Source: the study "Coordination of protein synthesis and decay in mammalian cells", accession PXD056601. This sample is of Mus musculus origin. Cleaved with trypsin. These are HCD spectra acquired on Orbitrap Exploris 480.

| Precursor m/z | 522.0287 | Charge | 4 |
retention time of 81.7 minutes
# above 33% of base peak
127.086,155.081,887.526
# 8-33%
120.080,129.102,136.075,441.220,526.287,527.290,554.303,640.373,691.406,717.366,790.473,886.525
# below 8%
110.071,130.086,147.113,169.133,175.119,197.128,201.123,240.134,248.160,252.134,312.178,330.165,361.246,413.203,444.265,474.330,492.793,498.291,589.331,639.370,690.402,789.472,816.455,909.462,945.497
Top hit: EKEVVNKDVLDVYIEHR (good, 90%)
Monoisotopic mass: 2084.0902 Da
Intensity explained: 14%
From protein: DNA replication licensing factor MCM7 (Mcm7, Q61881)
Residues: 90-106
Species: Mus musculus
Measured neutral mass: 2084.086 Da
Order taken from the database: E1-V12
Assigned peaks: y1 at 175.119 | y2 at 312.178 | y3 at 441.220 | y4 at 554.303 | y5 at 717.366 | b2-H2O at 240.134 | H immonium at 110.071 | Y immonium at 136.075